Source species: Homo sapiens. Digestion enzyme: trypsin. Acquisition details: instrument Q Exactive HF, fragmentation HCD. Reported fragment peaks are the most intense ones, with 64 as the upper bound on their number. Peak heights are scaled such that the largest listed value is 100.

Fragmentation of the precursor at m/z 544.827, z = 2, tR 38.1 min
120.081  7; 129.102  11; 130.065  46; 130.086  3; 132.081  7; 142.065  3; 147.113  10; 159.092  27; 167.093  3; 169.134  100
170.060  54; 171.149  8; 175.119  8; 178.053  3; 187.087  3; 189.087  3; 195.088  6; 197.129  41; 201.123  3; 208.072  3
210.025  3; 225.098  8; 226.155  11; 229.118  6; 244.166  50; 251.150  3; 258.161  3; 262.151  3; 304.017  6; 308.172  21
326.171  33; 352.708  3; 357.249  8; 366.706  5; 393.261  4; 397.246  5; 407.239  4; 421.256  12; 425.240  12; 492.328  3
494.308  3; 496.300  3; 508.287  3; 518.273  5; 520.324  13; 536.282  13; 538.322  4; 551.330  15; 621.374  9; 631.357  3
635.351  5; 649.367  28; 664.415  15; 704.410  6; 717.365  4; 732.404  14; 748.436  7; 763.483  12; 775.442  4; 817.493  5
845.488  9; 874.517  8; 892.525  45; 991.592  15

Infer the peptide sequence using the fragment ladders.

The precursor ion at m/z 544.827 carries charge 2+, so its neutral mass is 1087.639 Da.

y series read C-terminus first; origin at water plus a proton (19.018):
y1 147.113: +128.095 = K
y2 244.166: +97.053 = P
y3 357.249: +113.083 = L/I
y4 494.308: +137.059 = H
y5 551.330: +57.022 = G
y6 664.415: +113.085 = L/I
y7 763.483: +99.068 = V
y8 892.525: +129.042 = E
y9 991.592: +99.067 = V
From the final y ion to the whole peptide (MH+): 97.05 = P

The b-ion series, read from the N-terminus, with a start of 1.007 (one proton):
b2 197.129: +196.122 = a gap consistent with P + V
b3 326.171: +129.042 = E
b4 425.240: +99.069 = V
b5 538.322: +113.082 = L/I
b7 732.404: +194.082 = a gap consistent with G + H
b8 845.488: +113.084 = L/I
Gap between the last b ion and the whole peptide (MH+, less water): 225.15 = a gap consistent with K + P

With a calculated mass of 1087.639 Da, PVEVLGHLPK is the matched peptide. Telling L from I takes more than these masses.

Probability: 99%
Labelled peaks: 147.113 [y1]; 244.166 [y2]; 357.249 [y3]; 494.308 [y4]; 551.330 [y5]; 664.415 [y6]; 763.483 [y7]; 892.525 [y8]; 991.592 [y9]; 496.300 [y9²⁺]; 197.129 [b2]; 326.171 [b3]; 425.240 [b4]; 538.322 [b5]; 732.404 [b7]; 366.706 [b7²⁺]; 845.488 [b8]; 129.102 [y1-H2O]; 130.086 [y1-NH3]; 226.155 [y2-H2O]; 874.517 [y8-H2O]; 169.134 [a2]; 397.246 [a4]; 704.410 [a7]; 817.493 [a8]; 167.093 [internal-GH-CO]; 195.088 [internal-GH]; 201.123 [internal-VE-CO]; 229.118 [internal-VE]; 251.150 [internal-HL]; 308.172 [internal-LGH]; 407.239 [internal-VLGH]; 421.256 [internal-LGHL]